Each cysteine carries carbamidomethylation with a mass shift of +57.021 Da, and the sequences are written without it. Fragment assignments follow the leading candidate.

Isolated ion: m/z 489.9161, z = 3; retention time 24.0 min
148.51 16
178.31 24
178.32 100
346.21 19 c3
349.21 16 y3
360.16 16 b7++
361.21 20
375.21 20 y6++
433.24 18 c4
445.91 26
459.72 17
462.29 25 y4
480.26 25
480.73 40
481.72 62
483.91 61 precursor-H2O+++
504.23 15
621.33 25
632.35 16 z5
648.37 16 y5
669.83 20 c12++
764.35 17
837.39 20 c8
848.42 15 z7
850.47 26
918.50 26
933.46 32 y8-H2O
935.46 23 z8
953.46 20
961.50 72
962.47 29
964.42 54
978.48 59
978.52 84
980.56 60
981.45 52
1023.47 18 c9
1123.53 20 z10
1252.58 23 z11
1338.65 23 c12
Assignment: AKESTSDTWITTK, 99%
Modified residues: none; Calculated monoisotopic mass: 1466.7253 Da; Precursor error: +0.8 ppm; Matched intensity: 32%; Neutral mass: 1466.726 Da; Order taken from the database: A1-K2

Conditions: The digesting enzyme was trypsin. Fragmentation = EThcD.